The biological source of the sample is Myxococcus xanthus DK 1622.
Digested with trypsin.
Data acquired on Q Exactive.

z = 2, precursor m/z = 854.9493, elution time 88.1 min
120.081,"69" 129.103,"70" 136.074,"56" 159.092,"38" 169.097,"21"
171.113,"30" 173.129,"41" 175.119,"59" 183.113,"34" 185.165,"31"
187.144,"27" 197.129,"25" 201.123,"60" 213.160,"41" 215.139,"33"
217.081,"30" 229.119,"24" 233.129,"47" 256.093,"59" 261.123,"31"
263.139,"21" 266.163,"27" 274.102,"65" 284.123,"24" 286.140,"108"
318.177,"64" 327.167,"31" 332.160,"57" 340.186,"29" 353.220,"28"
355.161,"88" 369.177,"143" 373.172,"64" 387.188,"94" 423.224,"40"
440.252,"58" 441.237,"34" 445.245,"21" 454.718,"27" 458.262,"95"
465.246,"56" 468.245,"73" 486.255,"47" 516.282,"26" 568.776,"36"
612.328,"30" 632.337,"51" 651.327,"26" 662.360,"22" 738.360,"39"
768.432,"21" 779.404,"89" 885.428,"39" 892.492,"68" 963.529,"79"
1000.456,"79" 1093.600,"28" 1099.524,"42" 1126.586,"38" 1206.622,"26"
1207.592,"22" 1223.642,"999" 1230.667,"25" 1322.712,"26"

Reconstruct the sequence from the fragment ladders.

The precursor ion at m/z 854.9493 carries charge 2+, so its neutral mass is 1707.884 Da.

Beginning at water plus a proton (19.018), read the y ions from the C-terminus:
y1 175.119: +156.101 = R
y ion 632.337: +457.218 = a gap, not read here
y ion 779.404: +147.067 = F
y ion 892.492: +113.088 = L/I
y ion 963.529: +71.037 = A
y ion 1126.586: +163.057 = Y
y ion 1223.642: +97.056 = P
y ion 1322.712: +99.070 = V
Gap from the last y ion to MH+: 386.18 = a gap, not read here

b series read N-terminus first; origin at a proton (1.007):
b2 171.113: +170.106 = a mass that would fit A + V, or G + L/I
b3 286.140: +115.027 = D
b4 387.188: +101.048 = T
b5 486.255: +99.067 = V

Reading, N- to C-terminus: <gap 170.106>DTVPYALF<gap 457.218>R (unresolved stretches are given as masses). L stands for leucine or isoleucine, which have the same mass.

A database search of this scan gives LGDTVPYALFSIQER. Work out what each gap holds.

170.106: LG, 170.106 by calculation
457.218: SIQE, 457.217 by calculation
Its calculated mass is 1707.883 Da, and the precursor gives 1707.884.

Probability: 0.99
Fragment ions:
* 120.081 = Imm-F
* 136.074 = Imm-Y
* 171.113 = b2
* 173.129 = int. TV-CO
* 175.119 = y1
* 183.113 = int. TV-H2O
* 197.129 = int. VP
* 201.123 = int. TV
* 217.081 = int. DT
* 233.129 = int. PY-CO
* 256.093 = int. GDT-H2O
* 261.123 = int. PY
* 274.102 = int. GDT
* 286.140 = b3
* 332.160 = int. PYA
* 369.177 = b4-H2O
* 373.172 = int. GDTV
* 387.188 = b4
* 445.245 = int. PYAL
* 458.262 = a5
* 468.245 = b5-H2O
* 486.255 = b5
* 612.328 = y10++
* 632.337 = y5
* 779.404 = y6
* 892.492 = y7
* 963.529 = y8
* 1126.586 = y9
* 1206.622 = y10-NH3
* 1223.642 = y10
* 1322.712 = y11